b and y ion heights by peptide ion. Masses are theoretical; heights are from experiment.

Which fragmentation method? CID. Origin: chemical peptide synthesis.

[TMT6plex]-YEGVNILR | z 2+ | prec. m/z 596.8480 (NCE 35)
175.12 216 y1
288.20 54 y2
393.23 283 b1
401.29 54 y3
515.33 81 y4
522.28 688 b2
579.30 364 b3
614.40 40 y5
671.42 864 y6
678.37 338 b4
792.41 972 b5
800.46 486 y7
905.49 999 b6
1018.58 932 b7

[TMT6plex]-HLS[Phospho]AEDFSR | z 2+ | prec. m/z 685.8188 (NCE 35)
262.15 40 y2
359.68 10 b4^2+
367.23 190 b1
409.22 999 y3
424.20 10 b5^2+
446.17 10 y7^2+
480.31 240 b2
481.71 80 b6^2+
502.71 10 y8^2+
524.25 320 y4
555.25 40 b7^2+
598.76 60 b8^2+
647.31 340 b3
653.29 509 y5
718.35 20 b4
724.33 519 y6
847.39 150 b5
891.32 120 y7
962.42 370 b6
1004.41 40 y8
1109.49 40 b7
1196.52 40 b8

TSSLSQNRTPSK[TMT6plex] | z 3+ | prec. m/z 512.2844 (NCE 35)
189.09 75 b2
276.12 21 b3
280.68 215 y3^2+
331.21 43 y4^2+
376.28 54 y1
389.20 43 b4
409.26 43 y5^2+
437.72 140 b8^2+
463.31 86 y2
466.28 215 y6^2+
476.24 118 b5
488.25 687 b9^2+
530.31 290 y7^2+
536.77 11 b10^2+
560.36 666 y3
573.83 999 y8^2+
580.29 21 b11^2+
604.29 32 b6
630.37 269 y9^2+
661.41 43 y4
673.88 999 y10^2+
717.40 32 y11^2+
718.34 11 b7
874.44 21 b8
975.49 54 b9

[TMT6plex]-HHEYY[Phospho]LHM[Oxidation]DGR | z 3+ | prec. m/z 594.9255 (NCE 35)
175.12 20 y1
232.14 370 y2
252.65 50 b2^2+
316.13 60 y5^2+
317.17 140 b3^2+
347.17 40 y3
367.23 140 b1
372.68 30 y6^2+
398.70 130 b4^2+
494.20 160 y4
504.29 150 b2
520.22 539 b5^2+
575.72 320 y8^2+
576.76 559 b6^2+
631.26 450 y5
633.33 190 b3
640.24 10 y9^2+
645.29 160 b7^2+
708.77 130 y10^2+
718.80 50 b8^2+
744.35 559 y6
776.32 999 b9^2+
796.39 40 b4
804.83 60 b10^2+
987.38 50 y7
1039.42 10 b5
1150.44 30 y8
1152.51 90 b6